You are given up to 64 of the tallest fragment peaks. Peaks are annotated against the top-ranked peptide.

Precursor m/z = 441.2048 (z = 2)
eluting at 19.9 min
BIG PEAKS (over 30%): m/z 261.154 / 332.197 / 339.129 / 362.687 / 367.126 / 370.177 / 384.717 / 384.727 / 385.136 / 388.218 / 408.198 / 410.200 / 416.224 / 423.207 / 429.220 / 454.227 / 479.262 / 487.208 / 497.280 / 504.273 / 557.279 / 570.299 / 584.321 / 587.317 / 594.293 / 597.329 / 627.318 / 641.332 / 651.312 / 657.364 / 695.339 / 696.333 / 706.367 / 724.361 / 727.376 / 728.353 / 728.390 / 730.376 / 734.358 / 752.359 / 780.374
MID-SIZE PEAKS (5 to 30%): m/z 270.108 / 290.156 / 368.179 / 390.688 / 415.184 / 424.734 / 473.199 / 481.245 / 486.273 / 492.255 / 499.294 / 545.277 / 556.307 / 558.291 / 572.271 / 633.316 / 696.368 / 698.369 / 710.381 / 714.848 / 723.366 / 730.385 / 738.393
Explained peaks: 261.154 = y2 +NK | 332.197 = y3 +A | 479.262 = y4 +F | 594.293 = y5 +D | 695.339 = y6 +T | 752.359 = y7 +G | 734.358 = y7-H2O | 270.108 = b3-H2O | 385.136 = b4-H2O
Top hit: EGTDFANK (0.99)
PTMs: none
Elemental formula: C37H56N10O15
Calculated mass: 880.3927 Da
Matched intensity: 20%
Bond coverage: 6 of 7
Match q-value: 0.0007
Precursor neutral mass: 880.395 Da

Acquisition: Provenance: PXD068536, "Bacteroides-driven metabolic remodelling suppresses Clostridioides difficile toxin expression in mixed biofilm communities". The origin of the sample is Phocaeicola dorei CL02T00C15. Conditions of this sample: strain: CL02T00C15; medium: SAB+ broth. enzyme=trypsin. Source instrument: timsTOF Pro.